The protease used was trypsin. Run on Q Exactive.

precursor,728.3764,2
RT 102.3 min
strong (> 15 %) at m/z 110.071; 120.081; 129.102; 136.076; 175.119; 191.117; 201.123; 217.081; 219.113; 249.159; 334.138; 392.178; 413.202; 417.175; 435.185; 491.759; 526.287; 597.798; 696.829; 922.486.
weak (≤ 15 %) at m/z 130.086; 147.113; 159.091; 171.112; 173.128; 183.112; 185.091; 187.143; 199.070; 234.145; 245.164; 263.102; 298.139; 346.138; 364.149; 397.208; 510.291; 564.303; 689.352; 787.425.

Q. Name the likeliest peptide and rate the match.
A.
  AFDTVPSIDIYSK: 90%

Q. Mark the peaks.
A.
- 147.113: y(1) +K
- 234.145: y(2) +S
- 397.208: y(3) +Y
- 510.291: y(4) +I
- 922.486: y(8)
- 219.113: b(2) +AF
- 334.138: b(3) +D
- 435.185: b(4) +T
- 129.102: y(1)-H2O
- 130.086: y(1)-NH3
- 417.175: b(4)-H2O
- 191.117: a(2)
- 173.128: TV-CO internal
- 183.112: TV-H2O internal
- 185.091: PS internal
- 199.070: DT-H2O internal
- 201.123: TV internal
- 217.081: DT internal
- 263.102: FD internal
- 346.138: FDT-H2O internal
- 364.149: FDT internal
- 413.202: DTVP internal
- 526.287: PSIDI internal
- 689.352: PSIDIY internal
- 120.081: Imm-F
- 136.076: Imm-Y

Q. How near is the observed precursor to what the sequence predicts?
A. m/z (calc) = 728.3719; error = +6.1 ppm.

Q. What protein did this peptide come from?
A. ABCB1 (MEDL_34698, A0A8S3SN35), residues 836 to 848; the same sequence is also encoded elsewhere (other genes: 1).